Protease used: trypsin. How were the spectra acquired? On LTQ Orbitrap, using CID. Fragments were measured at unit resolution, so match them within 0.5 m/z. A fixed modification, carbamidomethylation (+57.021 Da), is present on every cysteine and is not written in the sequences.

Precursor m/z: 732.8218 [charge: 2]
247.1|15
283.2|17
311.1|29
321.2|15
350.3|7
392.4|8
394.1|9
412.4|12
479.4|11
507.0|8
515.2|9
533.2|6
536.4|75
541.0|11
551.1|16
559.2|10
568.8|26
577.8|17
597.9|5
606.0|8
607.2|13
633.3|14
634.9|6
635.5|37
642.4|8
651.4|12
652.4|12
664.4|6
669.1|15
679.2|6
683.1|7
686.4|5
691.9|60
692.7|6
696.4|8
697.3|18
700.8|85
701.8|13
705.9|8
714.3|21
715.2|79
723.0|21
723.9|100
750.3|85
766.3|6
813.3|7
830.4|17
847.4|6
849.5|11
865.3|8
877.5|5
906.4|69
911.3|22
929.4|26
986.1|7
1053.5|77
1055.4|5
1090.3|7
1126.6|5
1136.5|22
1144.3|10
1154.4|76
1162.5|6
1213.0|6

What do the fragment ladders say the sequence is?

The precursor, m/z 732.8218 with charge state 2+, has neutral mass 1463.629 Da.

The y series goes from the C-terminus, and its starting value is water plus a proton (19.018):
y? 321.2: +302.2 = residues left unassigned
y? 392.4: +71.2 = A
y? 479.4: +87.0 = S
y? 536.4: +57.0 = G
y? 635.5: +99.1 = V
y? 750.3: +114.8 = D
y? 849.5: +99.2 = V
y? 906.4: +56.9 = G
y? 1053.5: +147.1 = tentatively F, or M(+15.99)
y? 1154.4: +100.9 = T
Remaining mass between the last y ion and MH+: 310.2 = tentatively F + Y, or M(+15.99) + Y, order unknown

Start at 1.007 (a proton) and follow the b series from the N-terminus:
b2 311.1: +310.1 = tentatively F + Y, or M(+15.99) + Y, order unknown
b4 559.2: +248.1 = tentatively F + T, or M(+15.99) + T, order unknown
b? 715.2: +156.0 = tentatively R, or G + V, order unknown
b? 830.4: +115.2 = D
b? 929.4: +99.0 = V
b? 1144.3: +214.9 = tentatively K/Q + S, or N + T, order unknown
Delta (MH+ - H2O - last b): 302.3 = residues left unassigned

These steps get as far as {310.1}T{147.1}GVDVGSA{302.2}, leaving the gaps open.

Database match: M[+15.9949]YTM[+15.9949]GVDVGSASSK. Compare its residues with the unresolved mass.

310.1 = M[+15.9949]Y (calculated 310.099)
147.1 = M[+15.9949] (calculated 147.035)
302.2 = SSK (calculated 302.159)
The whole peptide comes to 1463.627 Da, against 1463.629 measured.

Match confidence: confident
Marked peaks:
- y3 +SSK, 321.2
- y4 +A, 392.4
- y5 +S, 479.4
- y6 +G, 536.4
- y7 +V, 635.5
- y8 +D, 750.3
- y9 +V, 849.5
- y10 +G, 906.4
- y11 +M[+15.9949], 1053.5
- y12 +T, 1154.4
- y12^2+, 577.8
- b2 +M[+15.9949]Y, 311.1
- b4 +TM[+15.9949], 559.2
- b6 +GV, 715.2
- b7 +D, 830.4
- b8 +V, 929.4
- b11 +GSA, 1144.3
- y12-H2O, 1136.5
- b3-H2O, 394.1
- b4-H2O, 541.0
- b6-H2O, 697.3
- b8-H2O, 911.3
- b10-H2O, 1055.4
- b11-H2O, 1126.6
- a2, 283.2
- p-H2O^2+, 723.9